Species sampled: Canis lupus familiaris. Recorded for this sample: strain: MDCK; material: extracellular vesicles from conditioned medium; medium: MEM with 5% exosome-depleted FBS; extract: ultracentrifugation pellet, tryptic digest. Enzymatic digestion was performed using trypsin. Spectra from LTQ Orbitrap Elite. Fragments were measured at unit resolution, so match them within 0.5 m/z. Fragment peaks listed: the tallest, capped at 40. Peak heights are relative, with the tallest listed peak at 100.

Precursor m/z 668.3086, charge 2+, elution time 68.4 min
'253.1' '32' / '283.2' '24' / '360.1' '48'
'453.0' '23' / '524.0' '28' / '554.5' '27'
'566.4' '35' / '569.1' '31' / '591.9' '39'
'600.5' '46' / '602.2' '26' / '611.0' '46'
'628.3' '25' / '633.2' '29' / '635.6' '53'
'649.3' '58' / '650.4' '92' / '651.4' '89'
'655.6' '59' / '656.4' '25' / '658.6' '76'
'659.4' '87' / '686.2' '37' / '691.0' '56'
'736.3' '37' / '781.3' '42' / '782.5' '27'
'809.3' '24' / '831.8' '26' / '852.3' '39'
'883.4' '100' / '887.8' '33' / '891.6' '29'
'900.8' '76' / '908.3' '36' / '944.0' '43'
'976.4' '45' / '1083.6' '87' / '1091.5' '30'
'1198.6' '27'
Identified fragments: 360.1 is y3; 736.3 is y6; 883.4 is y7; 1083.6 is y9; 1198.6 is y10; 253.1 is b2; 453.0 is b4; 976.4 is b8; 659.4 is parent-18^2+
Suggested sequence: HDSLFFNDGQR [0.99]
Modified residues: none | Error: +1.7 ppm | Share of listed intensity explained: 27% | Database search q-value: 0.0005 | Protein: Anoctamin (ANO6, A0A8C0PIR2) | Organism: Canis lupus | Residues whose order the peaks leave open: S3-L4, F6-D8, G9-R11